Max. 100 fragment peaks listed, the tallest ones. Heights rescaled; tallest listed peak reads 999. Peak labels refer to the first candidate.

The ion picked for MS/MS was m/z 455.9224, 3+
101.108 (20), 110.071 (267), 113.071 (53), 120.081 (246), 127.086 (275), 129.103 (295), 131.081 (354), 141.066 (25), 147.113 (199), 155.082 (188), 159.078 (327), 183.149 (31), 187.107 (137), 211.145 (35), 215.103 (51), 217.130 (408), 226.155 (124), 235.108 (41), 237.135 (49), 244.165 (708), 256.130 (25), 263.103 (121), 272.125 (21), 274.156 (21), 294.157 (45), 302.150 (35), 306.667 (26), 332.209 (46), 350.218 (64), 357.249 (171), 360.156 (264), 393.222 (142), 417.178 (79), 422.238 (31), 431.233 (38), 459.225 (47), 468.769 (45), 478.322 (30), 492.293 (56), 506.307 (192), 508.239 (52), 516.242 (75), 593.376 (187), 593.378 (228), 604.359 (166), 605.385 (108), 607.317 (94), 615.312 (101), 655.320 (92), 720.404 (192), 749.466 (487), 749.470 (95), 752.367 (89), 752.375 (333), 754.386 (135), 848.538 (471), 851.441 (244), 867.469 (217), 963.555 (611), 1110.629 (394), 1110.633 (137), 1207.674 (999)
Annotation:
1207.674  y11
244.165  y2
963.555  y9
749.466  y7
848.538  y8
1110.629  y10
131.081  a2
159.078  b2
129.103  y1-H2O
127.086  int GP-CO
110.071  immonium H
360.156  int PFD
120.081  immonium F
593.378  y5
147.113  y1
155.082  int GP
357.249  y3
393.222  int VGVH
187.107  int DV-CO
226.155  y2-H2O
263.103  int FD
615.312  int PFDVGV
417.178  int GPFD
516.242  int PFDVG
350.218  int HVL
215.103  int DV
237.135  int VH
459.225  int PFDV
294.157  int GVH
235.108  int FD-CO
211.145  int LP
302.150  int GPF
422.238  y12(3+)
183.149  int LP-CO
141.066  b2-H2O
256.130  b3
272.125  int DVG
101.108  immonium K
Best hit: TGPFDVGVHVLPK
Probability correct: 99%
Lower-ranked matches: nothing close
Calculated mass: 1364.7452 Da
Precursor mass error: +0.1 ppm
Bond coverage: 10 of 12
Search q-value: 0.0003
Residues the ladder does not order: G7-V8, H9-V10

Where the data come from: Digestion protease: trypsin.